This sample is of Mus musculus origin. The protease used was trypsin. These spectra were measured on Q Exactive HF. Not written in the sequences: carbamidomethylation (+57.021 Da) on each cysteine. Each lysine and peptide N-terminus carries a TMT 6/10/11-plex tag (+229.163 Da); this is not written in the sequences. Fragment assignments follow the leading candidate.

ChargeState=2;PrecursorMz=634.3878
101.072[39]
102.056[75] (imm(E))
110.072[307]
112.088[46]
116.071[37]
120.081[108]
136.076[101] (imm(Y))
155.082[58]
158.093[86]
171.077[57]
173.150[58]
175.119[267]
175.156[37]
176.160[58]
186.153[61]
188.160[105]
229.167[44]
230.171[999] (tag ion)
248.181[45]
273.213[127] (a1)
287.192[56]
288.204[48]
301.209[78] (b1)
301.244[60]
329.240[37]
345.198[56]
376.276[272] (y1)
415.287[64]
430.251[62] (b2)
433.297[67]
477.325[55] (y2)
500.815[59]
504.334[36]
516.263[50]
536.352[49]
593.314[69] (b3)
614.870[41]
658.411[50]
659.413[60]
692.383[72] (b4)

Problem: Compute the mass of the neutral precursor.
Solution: The calculation (m/z − 1.00728) × 2 returns 1266.761 Da.

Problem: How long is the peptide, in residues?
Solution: Number of residues: 7.

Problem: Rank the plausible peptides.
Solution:
* AEYVVTK	99%

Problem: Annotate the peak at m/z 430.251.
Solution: The peak at m/z 430.251 belongs to b2, i.e. the first 2 residues (AE), charge 1+.

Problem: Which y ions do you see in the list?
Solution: y1 and y2.

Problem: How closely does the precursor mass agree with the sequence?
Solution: Computed m/z 634.3867, giving +1.7 ppm error.